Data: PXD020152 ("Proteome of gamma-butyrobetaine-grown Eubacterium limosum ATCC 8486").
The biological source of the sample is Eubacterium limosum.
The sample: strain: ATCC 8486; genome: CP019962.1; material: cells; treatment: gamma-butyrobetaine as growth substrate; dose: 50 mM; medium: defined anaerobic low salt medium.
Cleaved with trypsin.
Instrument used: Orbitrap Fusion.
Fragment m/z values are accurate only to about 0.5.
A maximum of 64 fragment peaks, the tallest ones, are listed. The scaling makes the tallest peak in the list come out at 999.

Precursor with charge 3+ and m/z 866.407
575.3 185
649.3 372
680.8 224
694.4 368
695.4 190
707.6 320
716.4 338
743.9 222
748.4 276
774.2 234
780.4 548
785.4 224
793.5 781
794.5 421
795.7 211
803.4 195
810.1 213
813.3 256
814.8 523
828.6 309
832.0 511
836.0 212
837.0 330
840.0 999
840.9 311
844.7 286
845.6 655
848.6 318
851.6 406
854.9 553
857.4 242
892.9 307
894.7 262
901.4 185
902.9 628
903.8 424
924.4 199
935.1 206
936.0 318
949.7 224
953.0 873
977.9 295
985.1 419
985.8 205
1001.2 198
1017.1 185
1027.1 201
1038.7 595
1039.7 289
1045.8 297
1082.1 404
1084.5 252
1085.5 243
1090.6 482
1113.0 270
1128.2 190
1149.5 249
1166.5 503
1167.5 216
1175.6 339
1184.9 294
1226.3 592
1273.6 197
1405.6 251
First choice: DINPHLYSGEM[+15.9949]SAQNMVFEGLTK, probability 0.98
Calculated monoisotopic mass: 2596.1938 Da | Intensity explained: 36% | Cleavages seen: 12 of 22 | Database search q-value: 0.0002 | Order taken from the database: D1-I2, P4-M11, F18-E19, G20-L21
Ion assignments: 680.8 (b12^2+), 694.4 (y6), 695.4 (y6 iso1), 716.4 (b13^2+), 780.4 (b14^2+), 793.5 (y7), 794.5 (y7 iso1), 902.9 (b16^2+), 924.4 (y8), 1017.1 (b18-18^2+), 1038.7 (y9), 1039.7 (y9 iso1), 1090.6 (b19^2+), 1128.2 (y20^2+), 1149.5 (y10-17), 1166.5 (y10), 1167.5 (y10 iso1), 1175.6 (b21^2+), 1184.9 (y21^2+), 1226.3 (b22^2+), 1273.6 (b11)